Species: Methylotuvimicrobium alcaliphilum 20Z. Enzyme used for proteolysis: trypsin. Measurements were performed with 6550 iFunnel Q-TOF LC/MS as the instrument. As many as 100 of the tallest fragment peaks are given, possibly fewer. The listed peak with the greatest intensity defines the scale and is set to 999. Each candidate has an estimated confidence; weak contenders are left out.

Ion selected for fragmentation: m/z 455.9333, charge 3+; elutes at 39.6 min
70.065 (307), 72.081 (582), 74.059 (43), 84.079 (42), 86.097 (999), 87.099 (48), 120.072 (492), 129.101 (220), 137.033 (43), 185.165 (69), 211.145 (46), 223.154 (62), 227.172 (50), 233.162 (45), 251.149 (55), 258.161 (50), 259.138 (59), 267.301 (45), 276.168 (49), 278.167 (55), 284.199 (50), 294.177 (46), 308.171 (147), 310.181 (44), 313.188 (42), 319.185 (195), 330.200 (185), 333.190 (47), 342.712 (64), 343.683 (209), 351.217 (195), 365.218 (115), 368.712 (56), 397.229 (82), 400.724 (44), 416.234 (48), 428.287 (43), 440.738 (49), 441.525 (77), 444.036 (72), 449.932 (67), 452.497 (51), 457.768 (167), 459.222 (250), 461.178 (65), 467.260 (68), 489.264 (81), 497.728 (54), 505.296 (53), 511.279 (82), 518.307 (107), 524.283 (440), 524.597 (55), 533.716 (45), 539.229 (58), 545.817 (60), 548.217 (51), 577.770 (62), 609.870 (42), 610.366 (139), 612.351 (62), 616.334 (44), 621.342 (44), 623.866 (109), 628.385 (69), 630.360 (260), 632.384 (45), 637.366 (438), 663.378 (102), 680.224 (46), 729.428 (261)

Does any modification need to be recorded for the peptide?
None to report.

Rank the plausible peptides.
FKLPSGVIGHPIT 99%

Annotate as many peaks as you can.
[(70.065, "Imm-P"), (72.081, "Imm-V"), (74.059, "Imm-T"), (84.079, "Imm-K-NH3"), (86.097, "Imm-L/I"), (87.099, "Imm-L/I M+1"), (211.145, "internal LP"), (258.161, "b2-H2O"), (276.168, "b2"), (278.167, "b5-H2O++"), (308.171, "internal IGH"), (310.181, "y6-H2O++"), (319.185, "y6++"), (330.200, "y3"), (365.218, "b7++"), (397.229, "y8++"), (449.932, "p-H2O+++"), (467.260, "y4"), (524.283, "y5"), (545.817, "y11++"), (609.870, "y12++"), (612.351, "b6-H2O"), (623.866, "b12++"), (630.360, "b6"), (637.366, "y6"), (729.428, "b7")]

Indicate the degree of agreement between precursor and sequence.
That is an error of -2.6 ppm, since the calculated m/z is 455.9345.

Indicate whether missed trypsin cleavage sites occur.
Yes; the enzyme missed 1, after K2.

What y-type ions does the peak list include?
y3, y4, y5, y6, y8, y11 and y12.